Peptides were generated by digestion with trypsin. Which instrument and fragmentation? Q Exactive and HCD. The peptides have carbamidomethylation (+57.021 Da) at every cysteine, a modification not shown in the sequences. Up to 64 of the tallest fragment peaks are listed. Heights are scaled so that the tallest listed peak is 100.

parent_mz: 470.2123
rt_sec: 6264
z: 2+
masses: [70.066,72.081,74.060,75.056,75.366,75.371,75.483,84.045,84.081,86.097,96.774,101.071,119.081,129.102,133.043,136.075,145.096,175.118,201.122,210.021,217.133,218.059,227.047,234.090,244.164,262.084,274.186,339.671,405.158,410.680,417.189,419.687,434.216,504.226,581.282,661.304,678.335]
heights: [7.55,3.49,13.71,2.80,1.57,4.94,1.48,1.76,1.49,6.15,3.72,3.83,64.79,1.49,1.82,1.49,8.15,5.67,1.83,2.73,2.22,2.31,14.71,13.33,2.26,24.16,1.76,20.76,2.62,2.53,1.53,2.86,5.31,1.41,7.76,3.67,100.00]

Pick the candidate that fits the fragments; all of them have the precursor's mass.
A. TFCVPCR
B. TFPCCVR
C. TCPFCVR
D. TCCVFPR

Answer: C
Totals of matched b and y ions: 2 for A, 4 for B, 8 for C and 5 for D.

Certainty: 99%
Peak annotations:
Imm-P	70.066
Imm-V	72.081
a(1)	74.060
Imm-C(cam)	133.043
y(1)	175.118
a(2)	234.090
b(2)	262.084
y(2)	274.186
y(5)(2+)	339.671
int CPF	405.158
y(3)-NH3	417.189
y(6)(2+)	419.687
y(3)	434.216
int PFCV	504.226
y(4)	581.282
y(5)-NH3	661.304
y(5)	678.335